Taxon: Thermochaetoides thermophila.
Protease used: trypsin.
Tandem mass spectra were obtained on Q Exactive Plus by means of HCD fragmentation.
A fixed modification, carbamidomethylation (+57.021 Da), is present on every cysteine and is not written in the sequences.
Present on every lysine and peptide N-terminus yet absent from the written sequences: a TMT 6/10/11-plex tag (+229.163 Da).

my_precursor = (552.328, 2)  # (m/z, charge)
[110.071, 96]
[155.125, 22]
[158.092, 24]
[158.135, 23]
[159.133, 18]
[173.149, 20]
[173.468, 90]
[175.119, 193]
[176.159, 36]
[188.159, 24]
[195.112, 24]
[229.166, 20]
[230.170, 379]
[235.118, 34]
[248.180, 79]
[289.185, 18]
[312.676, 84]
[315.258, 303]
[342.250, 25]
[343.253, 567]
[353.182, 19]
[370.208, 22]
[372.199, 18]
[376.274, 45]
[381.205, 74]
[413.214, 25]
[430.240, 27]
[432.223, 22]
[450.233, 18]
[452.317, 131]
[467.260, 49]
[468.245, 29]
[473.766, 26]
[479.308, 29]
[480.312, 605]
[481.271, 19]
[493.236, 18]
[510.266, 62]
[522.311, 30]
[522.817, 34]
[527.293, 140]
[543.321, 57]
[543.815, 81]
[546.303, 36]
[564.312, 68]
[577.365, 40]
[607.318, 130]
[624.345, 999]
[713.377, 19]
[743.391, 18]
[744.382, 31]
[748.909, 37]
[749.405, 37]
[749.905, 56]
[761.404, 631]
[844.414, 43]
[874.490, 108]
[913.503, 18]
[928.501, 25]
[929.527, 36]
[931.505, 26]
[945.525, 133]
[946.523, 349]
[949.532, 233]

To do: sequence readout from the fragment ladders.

Neutral mass 1102.641 Da (precursor m/z 552.328, 2+).

Reading from the C-terminal end, the y series starts at water plus a proton (19.018):
y1 175.119: +156.101 = R
y(n) 430.240: +255.121 = a gap (residues unknown)
y(n) 527.293: +97.053 = P
y(n) 624.345: +97.052 = P
y(n) 761.404: +137.059 = H
From the final y ion to the full peptide (MH+): 342.24 = L/I with the terminal +229.16

Stepping through the b ions from the N-terminus, beginning from a proton (1.007):
b1 343.253: +342.246 = L/I with the terminal +229.16
b2 480.312: +137.059 = H
b3 577.365: +97.053 = P

These singly charged ions give only part of the sequence: LHPP<gap 255.121>R. L stands for leucine or isoleucine, which have the same mass.

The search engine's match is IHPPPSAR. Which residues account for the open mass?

255.121 Da is PSA, whose residues add up to 255.122.
The whole peptide comes to 1102.645 Da, against 1102.641 measured.

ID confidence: 99%
Fragment annotation:
* 624.35 = y6
* 761.40 = y7
* 480.31 = b2
* 343.25 = b1
* 230.17 = whole tag
* 315.26 = a1
* 175.12 = y1
* 527.29 = y5
* 452.32 = a2
* 607.32 = y6-NH3
* 110.07 = immonium H
* 312.68 = y6++
* 543.82 = precursor-NH3++
* 381.21 = y7++
* 510.27 = y5-NH3
* 543.32 = precursor-H2O++
* 577.37 = b3
* 235.12 = internal HP
* 744.38 = y7-NH3
* 430.24 = y4
* 413.21 = y4-NH3
* 158.09 = y1-NH3
* 195.11 = internal PP
* 353.18 = internal PPSA
* 450.23 = internal PPPSA
* 743.39 = y7-H2O
* 372.20 = y7-H2O++